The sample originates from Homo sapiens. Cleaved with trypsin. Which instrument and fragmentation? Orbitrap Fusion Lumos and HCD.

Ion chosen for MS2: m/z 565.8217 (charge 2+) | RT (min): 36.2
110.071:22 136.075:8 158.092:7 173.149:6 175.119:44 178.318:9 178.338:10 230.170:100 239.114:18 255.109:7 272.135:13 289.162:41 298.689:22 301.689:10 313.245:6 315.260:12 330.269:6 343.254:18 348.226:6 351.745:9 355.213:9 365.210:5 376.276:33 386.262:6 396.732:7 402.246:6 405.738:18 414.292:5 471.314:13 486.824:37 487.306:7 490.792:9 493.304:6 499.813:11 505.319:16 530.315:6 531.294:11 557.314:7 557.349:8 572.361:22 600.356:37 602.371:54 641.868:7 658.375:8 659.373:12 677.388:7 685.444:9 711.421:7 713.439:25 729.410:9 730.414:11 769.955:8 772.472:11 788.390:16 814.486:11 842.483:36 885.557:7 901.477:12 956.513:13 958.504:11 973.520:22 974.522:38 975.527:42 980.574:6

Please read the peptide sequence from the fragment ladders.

For the precursor at m/z 565.8217 in charge state 2+, the neutral mass is 1129.629 Da.

The y ions, taken from the C-terminus, build up from water plus a proton (19.018):
y1 175.119: +156.101 = R
y2 289.162: +114.043 = N
y4 531.294: +242.132 = perhaps E + L/I (order unknown)
y6 788.390: +257.096 = perhaps C(+57.02) + P, or E + Q (order unknown)
Spacing between the final y ion and MH+: 342.25 = L/I with the terminal +229.16

b ladder, starting at 1.007 for a proton, read from the N-terminus:
b1 343.254: +342.247 = L/I with the terminal +229.16
b2 471.314: +128.060 = Q
b3 600.356: +129.042 = E
b4 713.439: +113.083 = L/I
b5 842.483: +129.044 = E
Subtracting water and the last b ion from MH+: 270.14 = perhaps N + R (order unknown)

The peptide comes out as [+229.1629]-LQELENR, calculated mass 1129.629 Da. The steps do not tell L from I, so the letters chosen there are not shown by the ladders.

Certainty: secure
Peak labels:
y1-17: 158.092
y1: 175.119
intact tag: 230.170
y2-17: 272.135
y2: 289.162
a1: 315.260
b1: 343.254
b2: 471.314
y4: 531.294
parent-17(2+): 557.314
a3: 572.361
b3: 600.356
a4: 685.444
b4: 713.439
y6: 788.390
a5: 814.486
b5: 842.483